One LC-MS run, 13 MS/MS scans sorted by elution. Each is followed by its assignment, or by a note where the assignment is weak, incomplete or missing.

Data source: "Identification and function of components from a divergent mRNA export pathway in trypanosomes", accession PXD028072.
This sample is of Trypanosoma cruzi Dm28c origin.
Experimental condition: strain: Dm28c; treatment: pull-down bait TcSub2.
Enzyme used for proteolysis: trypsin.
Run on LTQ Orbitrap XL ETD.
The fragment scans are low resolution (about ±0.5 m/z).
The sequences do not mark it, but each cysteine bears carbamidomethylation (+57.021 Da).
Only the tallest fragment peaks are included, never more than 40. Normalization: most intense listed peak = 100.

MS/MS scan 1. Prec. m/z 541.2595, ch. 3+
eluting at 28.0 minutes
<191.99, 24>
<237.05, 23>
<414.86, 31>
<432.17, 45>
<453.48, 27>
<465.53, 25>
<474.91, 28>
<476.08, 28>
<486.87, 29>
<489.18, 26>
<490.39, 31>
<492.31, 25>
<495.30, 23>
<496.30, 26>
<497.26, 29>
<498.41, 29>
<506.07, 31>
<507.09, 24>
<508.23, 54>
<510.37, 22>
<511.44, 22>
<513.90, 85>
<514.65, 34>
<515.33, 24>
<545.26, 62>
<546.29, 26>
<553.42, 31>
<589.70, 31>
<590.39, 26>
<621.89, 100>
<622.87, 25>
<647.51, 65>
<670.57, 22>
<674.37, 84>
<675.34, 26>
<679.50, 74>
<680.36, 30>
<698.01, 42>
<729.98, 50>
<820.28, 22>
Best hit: YTDHGVM[Oxidation]KELQER - 0.99
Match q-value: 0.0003
Protein: RNA helicase (TCDM_04204, V5B1V6)
What each peak is:
* 237.05 = a2
* 414.86 = y10+++
* 432.17 = y3
* 453.48 = y11+++
* 474.91 = b8++
* 489.18 = a4
* 545.26 = y4
* 546.29 = y4 isotope
* 553.42 = y9++
* 621.89 = y10++
* 674.37 = y5
* 675.34 = y5 isotope
* 679.50 = y11++
* 729.98 = y12++
* 820.28 = b7

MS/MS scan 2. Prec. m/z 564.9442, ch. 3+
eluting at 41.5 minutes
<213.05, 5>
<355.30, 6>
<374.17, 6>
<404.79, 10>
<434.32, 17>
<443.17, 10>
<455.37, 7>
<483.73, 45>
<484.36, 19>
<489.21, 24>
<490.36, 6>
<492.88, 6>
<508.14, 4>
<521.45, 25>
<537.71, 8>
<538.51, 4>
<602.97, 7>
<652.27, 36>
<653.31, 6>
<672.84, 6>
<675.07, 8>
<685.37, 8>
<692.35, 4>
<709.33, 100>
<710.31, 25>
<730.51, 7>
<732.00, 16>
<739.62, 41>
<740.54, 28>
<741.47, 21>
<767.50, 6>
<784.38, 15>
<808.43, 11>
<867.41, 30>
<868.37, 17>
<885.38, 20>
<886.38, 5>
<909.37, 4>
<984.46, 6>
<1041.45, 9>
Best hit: VLENNDVTVGYDAQR - 0.99
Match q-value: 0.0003
What each peak is:
* 213.05 = b2
* 355.30 = y6++
* 374.17 = y3
* 404.79 = y7++
* 434.32 = b8-H2O++
* 443.17 = b8++
* 455.37 = y8++
* 483.73 = b9-H2O++
* 489.21 = y4
* 490.36 = y4 isotope
* 492.88 = b9++
* 521.45 = b10++
* 602.97 = b11++
* 652.27 = y5
* 653.31 = y5 isotope
* 685.37 = b6
* 692.35 = y6-NH3
* 709.33 = y6
* 710.31 = y6 isotope
* 732.00 = y13-H2O++
* 784.38 = b7
* 808.43 = y7
* 867.41 = b8-H2O
* 868.37 = b8-H2O isotope
* 885.38 = b8
* 886.38 = b8 isotope
* 909.37 = y8
* 984.46 = b9
* 1041.45 = b10

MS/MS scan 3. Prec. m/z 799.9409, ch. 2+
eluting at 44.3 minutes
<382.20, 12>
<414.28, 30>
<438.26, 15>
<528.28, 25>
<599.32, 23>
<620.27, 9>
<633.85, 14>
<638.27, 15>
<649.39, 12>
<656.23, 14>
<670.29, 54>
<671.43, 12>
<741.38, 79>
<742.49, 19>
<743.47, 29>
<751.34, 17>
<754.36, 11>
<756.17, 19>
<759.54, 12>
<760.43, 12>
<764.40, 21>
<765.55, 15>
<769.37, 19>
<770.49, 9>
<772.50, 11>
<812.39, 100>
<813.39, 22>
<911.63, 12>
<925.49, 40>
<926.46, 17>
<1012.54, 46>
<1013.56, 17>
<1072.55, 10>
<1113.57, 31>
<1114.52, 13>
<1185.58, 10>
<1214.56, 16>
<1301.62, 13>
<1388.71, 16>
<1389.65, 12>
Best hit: LPSSTTSIAAAANPVAK - 0.99
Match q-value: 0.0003
Protein: Symplekin C-terminal domain-containing protein (TCDM_10532, V5B755)
What each peak is:
* 414.28 = y4
* 528.28 = y5
* 599.32 = y6
* 656.23 = b7-H2O
* 670.29 = y7
* 671.43 = y7 isotope
* 741.38 = y8
* 742.49 = y8 isotope
* 743.47 = y16++
* 769.37 = b8-H2O
* 770.49 = b8-H2O isotope
* 812.39 = y9
* 813.39 = y9 isotope
* 925.49 = y10
* 926.46 = y10 isotope
* 1012.54 = y11
* 1013.56 = y11 isotope
* 1113.57 = y12
* 1114.52 = y12 isotope
* 1185.58 = b13
* 1214.56 = y13
* 1301.62 = y14
* 1388.71 = y15
* 1389.65 = y15 isotope

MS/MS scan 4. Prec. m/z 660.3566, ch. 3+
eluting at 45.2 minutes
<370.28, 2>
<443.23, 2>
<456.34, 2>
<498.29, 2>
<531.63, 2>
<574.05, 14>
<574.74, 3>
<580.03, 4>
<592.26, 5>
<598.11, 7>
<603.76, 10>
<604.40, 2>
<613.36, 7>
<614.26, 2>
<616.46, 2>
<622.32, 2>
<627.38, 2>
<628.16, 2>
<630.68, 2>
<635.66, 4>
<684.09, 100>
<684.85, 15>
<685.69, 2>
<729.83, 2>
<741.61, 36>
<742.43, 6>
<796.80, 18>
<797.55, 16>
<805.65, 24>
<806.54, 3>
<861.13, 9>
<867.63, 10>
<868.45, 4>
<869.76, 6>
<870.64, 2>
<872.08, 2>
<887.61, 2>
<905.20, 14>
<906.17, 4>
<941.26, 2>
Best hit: VAAQQDPPSVLQEELAKR - 0.90
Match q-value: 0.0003
What each peak is:
* 370.28 = b4
* 498.29 = b5
* 603.76 = y16+++
* 613.36 = b6
* 614.26 = b6 isotope
* 616.46 = y5
* 684.09 = y12++
* 741.61 = y13++
* 796.80 = y14-H2O++ or y14-NH3++
* 805.65 = y14++
* 869.76 = y15++
* 905.20 = y16++

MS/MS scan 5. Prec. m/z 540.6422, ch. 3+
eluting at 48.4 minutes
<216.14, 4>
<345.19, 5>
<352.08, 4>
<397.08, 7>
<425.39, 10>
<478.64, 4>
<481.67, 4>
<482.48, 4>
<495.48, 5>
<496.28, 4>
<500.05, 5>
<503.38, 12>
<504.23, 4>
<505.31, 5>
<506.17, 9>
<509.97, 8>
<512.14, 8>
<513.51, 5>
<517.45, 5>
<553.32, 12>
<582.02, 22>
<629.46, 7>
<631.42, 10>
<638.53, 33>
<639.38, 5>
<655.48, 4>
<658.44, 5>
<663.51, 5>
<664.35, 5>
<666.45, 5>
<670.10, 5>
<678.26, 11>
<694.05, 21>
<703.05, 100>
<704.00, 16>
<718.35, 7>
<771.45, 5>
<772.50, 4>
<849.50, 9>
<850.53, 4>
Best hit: SKELEALFAQSLKR - 0.99
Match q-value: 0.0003
Protein: Transmembrane protein, conserved (TCDM_00956, V5BVE6)
What each peak is:
* 216.14 = b2
* 345.19 = b3
* 425.39 = y7++
* 495.48 = b9++
* 503.38 = y4
* 504.23 = y4 isotope
* 517.45 = y9++
* 582.02 = y10++
* 631.42 = y5
* 638.53 = y11++
* 658.44 = b6
* 694.05 = y12-H2O++
* 703.05 = y12++
* 771.45 = b7
* 849.50 = y7
* 850.53 = y7 isotope

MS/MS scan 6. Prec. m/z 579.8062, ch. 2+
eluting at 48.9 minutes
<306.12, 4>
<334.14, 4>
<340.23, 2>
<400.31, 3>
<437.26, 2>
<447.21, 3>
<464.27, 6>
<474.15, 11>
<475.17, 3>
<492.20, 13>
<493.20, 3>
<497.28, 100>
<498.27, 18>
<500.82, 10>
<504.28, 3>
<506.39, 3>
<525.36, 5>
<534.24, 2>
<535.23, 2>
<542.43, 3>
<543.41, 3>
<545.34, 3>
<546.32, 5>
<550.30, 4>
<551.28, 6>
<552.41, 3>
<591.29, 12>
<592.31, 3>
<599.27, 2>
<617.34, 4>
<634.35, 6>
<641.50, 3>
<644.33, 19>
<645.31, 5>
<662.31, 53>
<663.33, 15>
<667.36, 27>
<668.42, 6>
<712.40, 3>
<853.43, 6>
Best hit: SAFWVAPPQR - 0.99
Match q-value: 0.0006
Protein: Trans-sialidase (TCDM_03085, V5DL56)
What each peak is:
* 306.12 = b3
* 334.14 = y6++
* 400.31 = y3
* 464.27 = a4
* 474.15 = b4-H2O
* 475.17 = b4-H2O isotope
* 492.20 = b4
* 493.20 = b4 isotope
* 497.28 = y4
* 498.27 = y4 isotope
* 500.82 = y8++
* 550.30 = y5-H2O
* 551.28 = y5-NH3
* 591.29 = b5
* 592.31 = b5 isotope
* 634.35 = a6
* 644.33 = b6-H2O
* 645.31 = b6-H2O isotope
* 662.31 = b6
* 663.33 = b6 isotope
* 667.36 = y6
* 668.42 = y6 isotope
* 853.43 = y7

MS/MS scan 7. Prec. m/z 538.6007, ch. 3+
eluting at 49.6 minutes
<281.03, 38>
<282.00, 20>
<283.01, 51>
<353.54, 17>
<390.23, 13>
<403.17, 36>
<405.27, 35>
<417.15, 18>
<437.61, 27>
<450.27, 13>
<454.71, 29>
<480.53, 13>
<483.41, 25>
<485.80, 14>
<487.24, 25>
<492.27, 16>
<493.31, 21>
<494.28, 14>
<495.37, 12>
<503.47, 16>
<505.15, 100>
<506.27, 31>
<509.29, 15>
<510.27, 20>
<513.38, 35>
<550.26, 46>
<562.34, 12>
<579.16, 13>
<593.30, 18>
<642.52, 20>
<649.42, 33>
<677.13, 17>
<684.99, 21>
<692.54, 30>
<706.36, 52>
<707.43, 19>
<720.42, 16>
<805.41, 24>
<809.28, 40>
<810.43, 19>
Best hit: HVDLAGLVCVCQSR - 0.99
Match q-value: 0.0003
What each peak is:
* 390.23 = y3
* 403.17 = b8++
* 405.27 = y6++
* 454.71 = y7++
* 483.41 = b9++
* 550.26 = y4
* 593.30 = b6
* 649.42 = y5
* 677.13 = b12++
* 706.36 = b7
* 707.43 = b7 isotope
* 720.42 = b13++
* 805.41 = b8
* 809.28 = y6
* 810.43 = y6 isotope

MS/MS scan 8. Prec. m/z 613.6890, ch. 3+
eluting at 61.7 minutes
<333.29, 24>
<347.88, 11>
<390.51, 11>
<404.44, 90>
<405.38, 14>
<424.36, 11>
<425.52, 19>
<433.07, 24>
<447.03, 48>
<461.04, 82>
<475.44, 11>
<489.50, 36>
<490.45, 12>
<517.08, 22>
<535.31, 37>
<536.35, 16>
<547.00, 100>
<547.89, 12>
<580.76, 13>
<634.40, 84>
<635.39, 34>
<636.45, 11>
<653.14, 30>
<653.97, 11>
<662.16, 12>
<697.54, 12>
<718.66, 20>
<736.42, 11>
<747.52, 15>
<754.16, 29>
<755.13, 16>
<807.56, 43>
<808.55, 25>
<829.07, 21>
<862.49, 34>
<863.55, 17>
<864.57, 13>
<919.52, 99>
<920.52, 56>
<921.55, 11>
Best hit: LNRLPAAALGDIVMASVK - 0.99
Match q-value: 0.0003
What each peak is:
* 333.29 = y3
* 404.44 = b8++ or y4
* 461.04 = b9++
* 489.50 = b10++
* 517.08 = y10++
* 535.31 = y5
* 536.35 = y5 isotope
* 547.00 = b11++
* 634.40 = y6
* 635.39 = y6 isotope
* 653.14 = b13++
* 718.66 = b14++
* 736.42 = b7
* 747.52 = y7
* 754.16 = b15++
* 807.56 = b8
* 808.55 = b8 isotope
* 862.49 = y8
* 919.52 = y9
* 920.52 = y9 isotope

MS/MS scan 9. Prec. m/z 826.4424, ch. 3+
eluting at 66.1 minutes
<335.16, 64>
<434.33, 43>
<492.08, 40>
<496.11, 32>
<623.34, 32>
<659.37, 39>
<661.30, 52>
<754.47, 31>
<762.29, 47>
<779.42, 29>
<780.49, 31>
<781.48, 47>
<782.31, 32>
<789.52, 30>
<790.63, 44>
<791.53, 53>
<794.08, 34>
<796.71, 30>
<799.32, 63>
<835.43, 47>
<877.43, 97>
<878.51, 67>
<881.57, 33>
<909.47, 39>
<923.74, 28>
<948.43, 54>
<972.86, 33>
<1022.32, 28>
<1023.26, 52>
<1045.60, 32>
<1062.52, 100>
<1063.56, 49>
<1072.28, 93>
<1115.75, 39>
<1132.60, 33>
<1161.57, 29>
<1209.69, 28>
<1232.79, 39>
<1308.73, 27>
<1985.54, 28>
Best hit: STFGVETIPTVIAVNADTGAVVSTK - 0.99
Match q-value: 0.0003
Protein: Tryparedoxin, putative (Tc00.1047053509997.30, Q4D1B8)
What each peak is:
* 335.16 = y3
* 434.33 = y4
* 492.08 = b5
* 623.34 = b12++
* 661.30 = y7
* 762.29 = y8
* 835.43 = b8
* 877.43 = y9
* 948.43 = y10
* 972.86 = b20++
* 1022.32 = b21++
* 1062.52 = y11
* 1063.56 = y11 isotope
* 1072.28 = b22++
* 1115.75 = b23++
* 1132.60 = b11
* 1161.57 = y12

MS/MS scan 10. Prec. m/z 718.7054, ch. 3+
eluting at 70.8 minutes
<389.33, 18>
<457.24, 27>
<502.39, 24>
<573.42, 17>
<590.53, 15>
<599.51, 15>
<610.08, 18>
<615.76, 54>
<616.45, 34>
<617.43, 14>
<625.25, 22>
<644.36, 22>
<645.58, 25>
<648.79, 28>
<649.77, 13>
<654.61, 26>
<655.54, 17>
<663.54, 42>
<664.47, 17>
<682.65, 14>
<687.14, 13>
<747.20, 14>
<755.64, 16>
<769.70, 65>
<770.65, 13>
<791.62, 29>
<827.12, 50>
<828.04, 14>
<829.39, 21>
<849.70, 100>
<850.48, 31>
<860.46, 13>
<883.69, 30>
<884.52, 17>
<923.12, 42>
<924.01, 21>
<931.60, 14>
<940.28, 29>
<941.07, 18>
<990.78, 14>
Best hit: [Gln->pyro-Glu]-QVVFCVLQEHASEAALLTR - 0.99
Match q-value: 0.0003
Protein: Protein kinase (TCDM_00860, V5BAT3)
What each peak is:
* 389.33 = y3
* 457.24 = b4
* 502.39 = y4
* 573.42 = y5
* 599.51 = y11++
* 615.76 = y16+++
* 644.36 = y6
* 663.54 = y12++
* 769.70 = y14++
* 791.62 = b14++
* 827.12 = b15++
* 829.39 = b7
* 849.70 = y15++
* 860.46 = y8
* 883.69 = b16++
* 923.12 = y16++
* 940.28 = b17++
* 990.78 = b18++

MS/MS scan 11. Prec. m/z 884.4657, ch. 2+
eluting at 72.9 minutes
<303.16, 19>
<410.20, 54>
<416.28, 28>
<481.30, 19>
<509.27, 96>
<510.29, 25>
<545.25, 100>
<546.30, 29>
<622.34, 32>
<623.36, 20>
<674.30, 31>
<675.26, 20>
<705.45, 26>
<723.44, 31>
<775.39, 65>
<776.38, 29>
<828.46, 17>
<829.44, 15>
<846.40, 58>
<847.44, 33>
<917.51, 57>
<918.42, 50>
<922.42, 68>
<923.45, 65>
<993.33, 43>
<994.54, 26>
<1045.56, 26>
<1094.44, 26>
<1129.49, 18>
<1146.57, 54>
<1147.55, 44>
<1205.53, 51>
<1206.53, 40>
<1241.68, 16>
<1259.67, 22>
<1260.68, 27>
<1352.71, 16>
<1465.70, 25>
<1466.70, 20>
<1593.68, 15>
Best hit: [Gln->pyro-Glu]-QGLQVLTQAATEELQR - 0.99
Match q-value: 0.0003
Protein: Cytoskeleton-associated protein CAP5.5 (TCDM_05540, V5DES7)
What each peak is:
* 303.16 = y2
* 410.20 = b4
* 416.28 = y3
* 481.30 = a5
* 509.27 = b5
* 510.29 = b5 isotope
* 545.25 = y4
* 546.30 = y4 isotope
* 622.34 = b6
* 674.30 = y5
* 705.45 = b7-H2O
* 723.44 = b7
* 775.39 = y6
* 776.38 = y6 isotope
* 828.46 = y7-H2O
* 846.40 = y7
* 847.44 = y7 isotope
* 917.51 = y8
* 922.42 = b9
* 1045.56 = y9
* 1094.44 = b11
* 1129.49 = y10-NH3
* 1146.57 = y10
* 1147.55 = y10 isotope
* 1205.53 = b12-H2O
* 1206.53 = b12-H2O isotope
* 1241.68 = y11-H2O
* 1259.67 = y11
* 1352.71 = b13
* 1465.70 = b14
* 1466.70 = b14 isotope
* 1593.68 = b15

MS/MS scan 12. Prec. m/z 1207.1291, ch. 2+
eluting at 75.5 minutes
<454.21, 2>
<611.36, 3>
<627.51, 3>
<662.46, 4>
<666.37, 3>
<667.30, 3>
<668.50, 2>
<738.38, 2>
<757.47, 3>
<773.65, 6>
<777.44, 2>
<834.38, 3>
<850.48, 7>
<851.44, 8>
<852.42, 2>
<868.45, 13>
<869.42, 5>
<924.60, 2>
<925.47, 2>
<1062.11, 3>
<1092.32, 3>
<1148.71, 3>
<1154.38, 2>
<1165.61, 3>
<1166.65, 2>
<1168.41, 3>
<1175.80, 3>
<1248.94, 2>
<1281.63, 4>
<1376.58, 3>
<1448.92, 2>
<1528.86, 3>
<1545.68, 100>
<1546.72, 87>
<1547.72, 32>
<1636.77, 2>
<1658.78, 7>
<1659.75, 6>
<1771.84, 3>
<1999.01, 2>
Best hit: GQEAGLAQIPPADQLFDQIVFR - 0.90
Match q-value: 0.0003
Protein: Kinesin (TCDM_02002, V5BN65)
What each peak is:
* 627.51 = b7
* 662.46 = y5
* 667.30 = y11-H2O++
* 738.38 = b8-NH3
* 773.65 = y13++
* 777.44 = y6
* 850.48 = b9-H2O
* 851.44 = b9-NH3
* 852.42 = b9-NH3 isotope
* 868.45 = b9
* 869.42 = b9 isotope
* 924.60 = y7
* 1148.71 = y9-NH3
* 1165.61 = y9
* 1166.65 = y9 isotope
* 1376.58 = b14
* 1528.86 = y13-NH3
* 1545.68 = y13
* 1546.72 = y13 isotope
* 1636.77 = b16
* 1658.78 = y14
* 1659.75 = y14 isotope

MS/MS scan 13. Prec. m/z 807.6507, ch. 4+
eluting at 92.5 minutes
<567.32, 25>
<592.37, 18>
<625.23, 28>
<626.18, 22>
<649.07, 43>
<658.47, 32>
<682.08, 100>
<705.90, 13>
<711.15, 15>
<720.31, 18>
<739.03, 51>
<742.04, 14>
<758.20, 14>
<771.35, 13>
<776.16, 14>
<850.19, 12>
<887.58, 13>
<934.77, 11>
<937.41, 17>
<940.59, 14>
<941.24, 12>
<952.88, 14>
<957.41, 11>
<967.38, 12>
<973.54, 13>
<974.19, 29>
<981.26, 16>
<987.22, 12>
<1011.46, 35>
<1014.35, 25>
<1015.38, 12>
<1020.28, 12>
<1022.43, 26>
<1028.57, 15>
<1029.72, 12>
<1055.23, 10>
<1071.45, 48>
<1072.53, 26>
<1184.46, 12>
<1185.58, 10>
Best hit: VPIVSAQPHMGVGM[Oxidation]GTHSAVALGGFQDFCLK - 0.50; VPIVSAQPHM[Oxidation]GVGMGTHSAVALGGFQDFCLK - 0.40
The site of the modification is ambiguous.
Protein: RNA helicase (TCDM_04204, V5B1V6)
What each peak is, taking the likeliest candidate:
* 567.32 = y4 or b6
* 658.47 = b20+++
* 682.08 = y5 or b21+++
* 711.15 = b14++
* 739.03 = b23+++ or b15++
* 937.41 = b19++
* 957.41 = y7
* 987.22 = b20++
* 1011.46 = y29+++
* 1014.35 = y8
* 1015.38 = y8 isotope
* 1022.43 = b21++
* 1071.45 = y9
* 1072.53 = y9 isotope
* 1184.46 = y10
* 1185.58 = y10 isotope